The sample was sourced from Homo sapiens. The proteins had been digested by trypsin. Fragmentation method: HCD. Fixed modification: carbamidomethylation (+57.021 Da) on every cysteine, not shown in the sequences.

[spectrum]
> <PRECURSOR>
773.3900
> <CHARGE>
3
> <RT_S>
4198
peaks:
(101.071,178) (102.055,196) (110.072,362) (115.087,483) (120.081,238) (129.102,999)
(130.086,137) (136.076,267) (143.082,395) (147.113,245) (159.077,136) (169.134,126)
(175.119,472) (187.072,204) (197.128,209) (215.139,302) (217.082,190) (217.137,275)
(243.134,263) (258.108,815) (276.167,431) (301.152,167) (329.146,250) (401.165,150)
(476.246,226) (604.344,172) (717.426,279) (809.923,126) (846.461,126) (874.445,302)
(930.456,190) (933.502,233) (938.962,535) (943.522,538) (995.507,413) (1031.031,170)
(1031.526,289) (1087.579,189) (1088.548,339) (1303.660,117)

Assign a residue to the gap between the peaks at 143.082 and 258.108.
The residue mass of aspartate (D) is 115.027, which matches the gap of 115.026.

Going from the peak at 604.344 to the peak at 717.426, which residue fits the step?
Gap 113.082: leucine or isoleucine (L/I), residue mass 113.084.

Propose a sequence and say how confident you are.
- AADALEEQQRCISELKAETR (prob. 0.90)

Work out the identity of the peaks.
175.119	y1
276.167	y2
476.246	y4
604.344	y5
717.426	y6
846.461	y7
933.502	y8
809.923	y13(2+)
874.445	y14(2+)
938.962	y15(2+)
995.507	y16(2+)
1031.031	y17(2+)
1088.548	y18(2+)
143.082	b2
258.108	b3
329.146	b4
930.456	y15-NH3(2+)
115.087	a2
301.152	a4
159.077	int AD-CO
187.072	int AD
215.139	int LE-CO
217.082	int SE
243.134	int LE
101.071	Q immonium
102.055	E immonium
1031.526	y17(2+) 13C

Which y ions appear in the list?
y1, y2, y4, y5, y6, y7, y8, y13, y14, y15, y16, y17 and y18.

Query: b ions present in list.
b2, b3 and b4.